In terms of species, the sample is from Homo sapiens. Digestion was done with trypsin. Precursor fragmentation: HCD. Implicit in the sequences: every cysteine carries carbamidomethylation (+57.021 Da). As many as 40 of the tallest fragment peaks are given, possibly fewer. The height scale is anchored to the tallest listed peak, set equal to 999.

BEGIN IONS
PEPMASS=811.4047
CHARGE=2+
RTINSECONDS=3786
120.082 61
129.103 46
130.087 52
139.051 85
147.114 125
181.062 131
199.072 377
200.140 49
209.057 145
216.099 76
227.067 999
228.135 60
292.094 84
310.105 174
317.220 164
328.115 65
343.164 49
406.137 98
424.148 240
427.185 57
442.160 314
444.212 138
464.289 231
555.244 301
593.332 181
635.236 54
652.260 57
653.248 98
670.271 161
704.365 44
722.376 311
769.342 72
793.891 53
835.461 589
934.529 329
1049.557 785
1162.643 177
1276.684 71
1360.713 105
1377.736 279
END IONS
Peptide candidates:
1) (+42.01)-DSTNLDVLEEFGIK (99%)
Monoisotopic mass: 1620.7883 Da
Share of listed intensity explained: 78%
Bonds covered: 11 of 13
From protein: Dual specificity protein phosphatase 6 (DUSP6, Q16828)
Observed mass: 1620.795 Da
Stretches of unproven order: D1-S2, G12-I13
Peak assignments:
147.114	y1
317.220	y3
464.289	y4
593.332	y5
722.376	y6
835.461	y7
934.529	y8
1049.557	y9
1162.643	y10
1276.684	y11
1377.736	y12
129.103	y1-H2O
130.087	y1-NH3
704.365	y6-H2O
1360.713	y12-NH3
227.067	b2-H2O
328.115	b3-H2O
442.160	b4-H2O
555.244	b5-H2O
670.271	b6-H2O
769.342	b7-H2O
200.140	internal NL-CO
216.099	internal TN
228.135	internal NL
343.164	internal NLD
444.212	internal TNLD
120.082	immonium F